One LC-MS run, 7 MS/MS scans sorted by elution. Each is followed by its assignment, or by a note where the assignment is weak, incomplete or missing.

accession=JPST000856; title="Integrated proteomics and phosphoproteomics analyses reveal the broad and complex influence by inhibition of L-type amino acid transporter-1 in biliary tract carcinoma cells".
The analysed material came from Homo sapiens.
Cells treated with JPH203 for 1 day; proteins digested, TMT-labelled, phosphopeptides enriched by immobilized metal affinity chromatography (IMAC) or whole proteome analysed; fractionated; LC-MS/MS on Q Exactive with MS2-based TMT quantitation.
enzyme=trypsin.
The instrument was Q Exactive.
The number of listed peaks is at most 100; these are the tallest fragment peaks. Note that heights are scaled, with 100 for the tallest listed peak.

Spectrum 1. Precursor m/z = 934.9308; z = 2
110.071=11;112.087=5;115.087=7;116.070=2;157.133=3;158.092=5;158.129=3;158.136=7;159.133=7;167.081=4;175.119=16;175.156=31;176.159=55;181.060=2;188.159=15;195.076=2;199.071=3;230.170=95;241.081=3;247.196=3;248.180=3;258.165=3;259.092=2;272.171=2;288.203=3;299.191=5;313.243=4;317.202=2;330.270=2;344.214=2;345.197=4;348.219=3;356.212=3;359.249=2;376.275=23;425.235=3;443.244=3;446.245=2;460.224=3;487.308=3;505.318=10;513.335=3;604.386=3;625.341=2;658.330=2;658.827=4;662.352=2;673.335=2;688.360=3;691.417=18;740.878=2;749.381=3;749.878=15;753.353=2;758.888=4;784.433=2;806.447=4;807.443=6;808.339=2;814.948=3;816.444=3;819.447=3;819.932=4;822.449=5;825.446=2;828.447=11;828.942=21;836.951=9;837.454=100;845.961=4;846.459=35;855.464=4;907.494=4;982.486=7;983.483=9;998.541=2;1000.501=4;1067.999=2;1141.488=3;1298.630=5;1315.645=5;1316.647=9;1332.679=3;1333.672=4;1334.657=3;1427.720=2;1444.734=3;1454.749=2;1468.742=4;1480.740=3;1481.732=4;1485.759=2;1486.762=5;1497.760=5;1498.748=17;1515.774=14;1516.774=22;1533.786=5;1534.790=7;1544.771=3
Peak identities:
y1 +K[TMT6plex]: 376.275
y2 +E: 505.318
y3 +V: 604.386
y4 +S: 691.417
y5 +D: 806.447
b1 +[TMT6plex]-S: 317.202
y1-NH3: 359.249
y2-H2O: 487.308
b2-H2O: 356.212
b3-H3PO4: 443.244
b6-H3PO4: 784.433
imm R-NH3: 112.087
intact tag: 230.170
Top hit: [TMT6plex]-SGS[Phospho]QGRT[Phospho]DSVEK[TMT6plex] 40%; [TMT6plex]-S[Phospho]GSQGRT[Phospho]DSVEK[TMT6plex] 35%; [TMT6plex]-S[Phospho]GS[Phospho]QGRTDSVEK[TMT6plex] 10%
These differ only in where the modification sits.
Species: Homo sapiens

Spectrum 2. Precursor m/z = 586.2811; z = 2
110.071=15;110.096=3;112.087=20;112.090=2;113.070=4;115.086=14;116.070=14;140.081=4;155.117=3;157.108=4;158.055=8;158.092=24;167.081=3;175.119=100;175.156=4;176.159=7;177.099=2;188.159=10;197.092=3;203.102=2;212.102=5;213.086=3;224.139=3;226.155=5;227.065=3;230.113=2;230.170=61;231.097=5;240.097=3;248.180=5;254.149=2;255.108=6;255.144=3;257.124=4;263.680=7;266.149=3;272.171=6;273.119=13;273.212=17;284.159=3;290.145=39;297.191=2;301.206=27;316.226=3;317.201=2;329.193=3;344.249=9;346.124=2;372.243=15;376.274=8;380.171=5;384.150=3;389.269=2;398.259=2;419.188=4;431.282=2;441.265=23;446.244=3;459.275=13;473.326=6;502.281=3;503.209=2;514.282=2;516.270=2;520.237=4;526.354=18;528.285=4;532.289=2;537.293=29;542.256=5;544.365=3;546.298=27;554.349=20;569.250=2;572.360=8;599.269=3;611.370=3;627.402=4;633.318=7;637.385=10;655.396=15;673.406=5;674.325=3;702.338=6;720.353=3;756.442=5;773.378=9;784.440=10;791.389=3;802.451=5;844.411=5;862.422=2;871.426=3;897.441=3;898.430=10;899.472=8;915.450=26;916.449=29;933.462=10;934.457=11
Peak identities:
y1 +R: 175.119
y2 +D: 290.145
y3 +E: 419.188
y4 +T: 520.237
y5 +L: 633.318
b1 +[TMT6plex]-A: 301.206
b2 +A: 372.243
y1-H2O: 157.108
y1-NH3: 158.092
y2-NH3: 273.119
y4-NH3: 503.209
y6-H3PO4: 702.338
y7-H3PO4: 773.378
b3-H3PO4: 441.265
b4-H3PO4: 554.349
b5-H3PO4: 655.396
b6-H3PO4: 784.440
b7-H3PO4: 899.472
a1: 273.212
a2: 344.249
precursor-H3PO4^2: 537.293
internal-TE-CO: 203.102
internal-TE-H2O: 213.086
internal-TE: 231.097
internal-TED: 346.124
imm R-NH3: 112.087
intact tag: 230.170
Top hit: [TMT6plex]-AAS[Phospho]LTEDR 99%
Modified residues: a TMT 6/10/11-plex tag on the N-terminus and phosphorylation on S3; Molecular formula: C42[13C]4H80N12[15N]O20P; Species: Homo sapiens

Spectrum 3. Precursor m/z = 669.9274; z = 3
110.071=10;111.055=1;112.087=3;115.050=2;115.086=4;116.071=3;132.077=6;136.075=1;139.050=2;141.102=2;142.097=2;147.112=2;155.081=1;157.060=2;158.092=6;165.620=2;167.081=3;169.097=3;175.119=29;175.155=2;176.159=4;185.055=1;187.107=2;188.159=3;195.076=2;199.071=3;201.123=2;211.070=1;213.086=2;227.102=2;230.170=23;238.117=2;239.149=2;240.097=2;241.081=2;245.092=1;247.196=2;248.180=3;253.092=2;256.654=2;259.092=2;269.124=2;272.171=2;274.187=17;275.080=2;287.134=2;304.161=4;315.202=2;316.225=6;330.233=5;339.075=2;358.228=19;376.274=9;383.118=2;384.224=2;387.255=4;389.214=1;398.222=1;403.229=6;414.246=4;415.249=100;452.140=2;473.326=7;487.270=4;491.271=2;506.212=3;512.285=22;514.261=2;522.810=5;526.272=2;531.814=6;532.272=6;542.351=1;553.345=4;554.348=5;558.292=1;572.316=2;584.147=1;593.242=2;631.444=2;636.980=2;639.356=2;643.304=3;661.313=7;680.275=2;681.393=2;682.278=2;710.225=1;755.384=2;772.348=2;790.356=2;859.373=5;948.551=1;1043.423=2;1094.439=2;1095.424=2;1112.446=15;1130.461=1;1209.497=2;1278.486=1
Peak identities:
y1 +R: 175.119
y2 +E: 304.161
y3 +V: 403.229
y4 +E: 532.272
y5 +E: 661.313
y6 +E: 790.356
b1 +[TMT6plex]-Q: 358.228
b2 +G: 415.249
y1-NH3: 158.092
y2-NH3: 287.134
y4-H2O: 514.261
y5-H2O: 643.304
y6-H2O: 772.348
y7-H3PO4: 859.373
b2-NH3: 398.222
a1: 330.233
a2: 387.255
internal-GP: 155.081
internal-EE-H2O: 241.081
internal-EE: 259.092
imm R-NH3: 112.087
intact tag: 230.170
Top hit: [TMT6plex]-QGPPC[Carbamidomethyl]S[Phospho]DS[Phospho]EEEVER 99%
Modified residues: a TMT 6/10/11-plex tag on the N-terminus, carbamidomethylation on C5, phosphorylation on S6 and phosphorylation on S8; Molecular formula: C71[13C]4H121N20[15N]O37P2S; Species: Homo sapiens

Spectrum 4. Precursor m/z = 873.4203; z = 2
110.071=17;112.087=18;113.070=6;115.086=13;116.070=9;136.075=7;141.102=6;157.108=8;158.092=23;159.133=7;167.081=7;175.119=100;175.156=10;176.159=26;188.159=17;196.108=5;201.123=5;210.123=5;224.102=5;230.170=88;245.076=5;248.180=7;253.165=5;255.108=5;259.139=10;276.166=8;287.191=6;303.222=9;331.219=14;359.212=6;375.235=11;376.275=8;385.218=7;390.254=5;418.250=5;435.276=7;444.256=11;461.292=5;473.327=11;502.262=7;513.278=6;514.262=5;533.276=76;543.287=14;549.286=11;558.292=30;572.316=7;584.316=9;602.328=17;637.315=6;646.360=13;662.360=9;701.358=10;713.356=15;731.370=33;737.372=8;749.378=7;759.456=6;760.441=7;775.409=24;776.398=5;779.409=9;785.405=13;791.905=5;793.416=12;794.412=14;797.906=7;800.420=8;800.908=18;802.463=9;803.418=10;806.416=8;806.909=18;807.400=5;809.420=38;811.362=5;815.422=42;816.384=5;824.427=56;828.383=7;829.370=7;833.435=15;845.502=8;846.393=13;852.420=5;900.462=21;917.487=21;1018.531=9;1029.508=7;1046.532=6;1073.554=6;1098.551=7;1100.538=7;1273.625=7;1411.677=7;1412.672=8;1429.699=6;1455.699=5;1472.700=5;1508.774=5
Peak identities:
y1 +R: 175.119
y2 +T: 276.166
y3 +V: 375.235
b1 +[TMT6plex]-T: 331.219
b2 +S: 418.250
b3 +D: 533.276
b4 +L: 646.360
b5 +R: 802.463
b6 +D: 917.487
b7 +E: 1046.532
y1-H2O: 157.108
y1-NH3: 158.092
y2-NH3: 259.139
y4-H3PO4: 444.256
y6-H3PO4: 602.328
y7-H3PO4: 731.370
y8-H3PO4: 846.393
y10-H3PO4^2: 558.292
b6-NH3: 900.462
b7-NH3: 1029.508
b8-NH3: 1100.538
b10-H3PO4: 1273.625
b10-H3PO4^2: 637.315
b12-H3PO4^2: 737.372
a1: 303.222
a2: 390.254
a7: 1018.531
precursor-H3PO4^2: 824.427
internal-DLR: 385.218
internal-LRDE: 514.262
imm R-NH3: 112.087
intact tag: 230.170
Top hit: [TMT6plex]-TSDLRDEASS[Phospho]VTR 95%
Modified residues: a TMT 6/10/11-plex tag on the N-terminus and phosphorylation on S10; Molecular formula: C64[13C]4H118N20[15N]O30P; Species: Homo sapiens

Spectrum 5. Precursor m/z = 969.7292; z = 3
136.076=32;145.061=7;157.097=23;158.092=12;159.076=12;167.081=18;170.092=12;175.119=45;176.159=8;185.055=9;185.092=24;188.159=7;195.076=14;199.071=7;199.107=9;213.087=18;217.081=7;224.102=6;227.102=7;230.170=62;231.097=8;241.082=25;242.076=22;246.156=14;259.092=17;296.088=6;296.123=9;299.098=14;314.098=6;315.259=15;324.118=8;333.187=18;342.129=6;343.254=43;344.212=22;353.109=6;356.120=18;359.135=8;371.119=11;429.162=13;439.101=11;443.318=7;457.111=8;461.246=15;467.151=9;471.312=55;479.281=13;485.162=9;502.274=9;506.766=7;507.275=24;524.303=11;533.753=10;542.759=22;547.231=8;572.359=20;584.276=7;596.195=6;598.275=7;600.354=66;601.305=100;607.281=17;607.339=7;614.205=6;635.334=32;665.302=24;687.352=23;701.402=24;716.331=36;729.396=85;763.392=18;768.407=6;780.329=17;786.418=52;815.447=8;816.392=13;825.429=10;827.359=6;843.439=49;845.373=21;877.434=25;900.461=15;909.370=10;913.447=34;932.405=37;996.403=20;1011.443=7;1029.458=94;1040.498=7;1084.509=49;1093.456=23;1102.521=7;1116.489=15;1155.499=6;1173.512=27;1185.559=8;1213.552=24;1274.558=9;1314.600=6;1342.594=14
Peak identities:
y1 +R: 175.119
y2 +A: 246.156
y3 +S: 333.187
y4 +Q: 461.246
y6 +GM[Oxidation]: 665.302
y7 +D: 780.329
y8 +E: 909.370
y9 +S: 996.403
y10 +P: 1093.456
y10^2: 547.231
b1 +[TMT6plex]-L: 343.254
b2 +Q: 471.312
b3 +E: 600.354
b4 +E: 729.396
b5 +G: 786.418
b6 +G: 843.439
b7 +G: 900.461
y1-NH3: 158.092
y6-CH4SO: 601.305
y7-CH4SO: 716.331
y8-CH4SO: 845.373
y9-CH4SO: 932.405
y10-CH4SO: 1029.458
y11-CH4SO: 1116.489
y12-CH4SO: 1173.512
y13-CH4SO: 1274.558
b5-H2O: 768.407
b6-H2O: 825.429
b9-H3PO4: 1084.509
b10-H3PO4: 1213.552
b11-H3PO4: 1342.594
a1: 315.259
a2: 443.318
a3: 572.359
a4: 701.402
a6: 815.447
internal-PSED: 429.162
intact tag: 230.170
Top hit: [TMT6plex]-LQEEGGGS[Phospho]DEEETGSPSEDGM[Oxidation]QSAR 98%
Modified residues: a TMT 6/10/11-plex tag on the N-terminus, phosphorylation on S8 and oxidation on M21; Molecular formula: C107[13C]4H177N31[15N]O55PS; Species: Homo sapiens

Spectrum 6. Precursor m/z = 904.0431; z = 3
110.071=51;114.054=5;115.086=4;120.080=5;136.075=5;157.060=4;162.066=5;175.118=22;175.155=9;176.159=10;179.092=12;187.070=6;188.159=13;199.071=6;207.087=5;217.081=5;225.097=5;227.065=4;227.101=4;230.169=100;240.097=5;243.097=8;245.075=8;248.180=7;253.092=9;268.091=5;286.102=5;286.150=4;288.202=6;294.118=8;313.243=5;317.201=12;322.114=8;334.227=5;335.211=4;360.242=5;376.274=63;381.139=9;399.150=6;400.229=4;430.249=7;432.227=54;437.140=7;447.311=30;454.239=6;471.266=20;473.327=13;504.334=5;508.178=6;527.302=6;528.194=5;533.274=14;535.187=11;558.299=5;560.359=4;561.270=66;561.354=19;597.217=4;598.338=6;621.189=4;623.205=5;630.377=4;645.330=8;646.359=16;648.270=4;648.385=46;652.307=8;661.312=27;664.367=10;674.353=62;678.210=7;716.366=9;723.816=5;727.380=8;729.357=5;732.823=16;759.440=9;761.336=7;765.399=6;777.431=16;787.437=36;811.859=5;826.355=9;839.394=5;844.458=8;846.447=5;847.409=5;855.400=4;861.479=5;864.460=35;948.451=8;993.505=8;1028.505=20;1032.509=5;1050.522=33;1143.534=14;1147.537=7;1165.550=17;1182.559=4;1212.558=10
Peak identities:
y1 +K[TMT6plex]: 376.274
y2 +A: 447.311
y3 +N: 561.354
y4 +S: 648.385
y5 +E: 777.431
y6 +S: 864.460
y7 +E: 993.505
y8 +G: 1050.522
y9 +D: 1165.550
b1 +[TMT6plex]-S: 317.201
b2 +D: 432.227
b3 +E: 561.270
b4 +L: 674.353
b5 +L: 787.437
b6 +G: 844.458
y4-H2O: 630.377
y6-H2O: 846.447
y8-H2O: 1032.509
y9-H2O: 1147.537
b8-H3PO4: 1028.505
b9-H3PO4: 1143.534
a3: 533.274
a4: 646.359
a5: 759.440
internal-GE: 187.070
internal-ES-H2O: 199.071
internal-ES: 217.081
internal-HD-CO: 225.097
internal-DE-H2O: 227.065
internal-DE: 245.075
internal-HD: 253.092
imm H: 110.071
intact tag: 230.169
Top hit: [TMT6plex]-SDELLGS[Phospho]DDS[Phospho]HDGESESNAK[TMT6plex] 99%
Modified residues: a TMT 6/10/11-plex tag on the N-terminus, phosphorylation on S7, phosphorylation on S10 and a TMT 6/10/11-plex tag on K20; Molecular formula: C97[13C]8H168N26[15N]2O51P2; Species: Homo sapiens

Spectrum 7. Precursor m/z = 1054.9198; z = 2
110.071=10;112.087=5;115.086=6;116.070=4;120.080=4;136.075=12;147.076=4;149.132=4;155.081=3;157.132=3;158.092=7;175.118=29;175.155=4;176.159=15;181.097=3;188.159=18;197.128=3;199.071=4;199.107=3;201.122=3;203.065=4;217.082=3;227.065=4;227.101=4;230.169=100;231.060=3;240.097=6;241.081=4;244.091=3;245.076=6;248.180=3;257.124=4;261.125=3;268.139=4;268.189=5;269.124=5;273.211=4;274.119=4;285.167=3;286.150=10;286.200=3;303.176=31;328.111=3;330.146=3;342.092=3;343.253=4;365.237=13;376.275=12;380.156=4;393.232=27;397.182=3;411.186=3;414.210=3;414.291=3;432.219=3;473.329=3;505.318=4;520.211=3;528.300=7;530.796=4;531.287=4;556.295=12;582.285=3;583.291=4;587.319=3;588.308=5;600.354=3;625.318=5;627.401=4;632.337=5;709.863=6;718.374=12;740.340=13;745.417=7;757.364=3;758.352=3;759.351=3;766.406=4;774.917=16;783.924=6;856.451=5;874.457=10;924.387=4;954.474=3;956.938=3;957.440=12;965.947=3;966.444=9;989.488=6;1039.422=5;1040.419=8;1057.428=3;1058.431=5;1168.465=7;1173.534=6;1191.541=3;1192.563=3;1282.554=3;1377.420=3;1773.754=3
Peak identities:
y1 +R: 175.118
y2 +Q: 303.176
y3 +E: 432.219
y4 +V: 531.287
y5 +T: 632.337
y6 +L: 745.417
y7 +E: 874.457
y8 +D: 989.488
b1 +[TMT6plex]-Y: 393.232
b2 +Y: 556.295
y1-NH3: 158.092
y2-H2O: 285.167
y2-NH3: 286.150
y3-H2O: 414.210
y7-H2O: 856.451
y10-H3PO4: 1173.534
b3-H3PO4: 625.318
b4-H3PO4: 740.340
a1: 365.237
a2: 528.300
imm R-NH3: 112.087
imm Y: 136.075
intact tag: 230.169
Top hit: [TMT6plex]-YYS[Phospho]DS[Phospho]DDELTVEQR 99%
Modified residues: a TMT 6/10/11-plex tag on the N-terminus, phosphorylation on S3 and phosphorylation on S5; Molecular formula: C80[13C]4H128N19[15N]O39P2; Species: Homo sapiens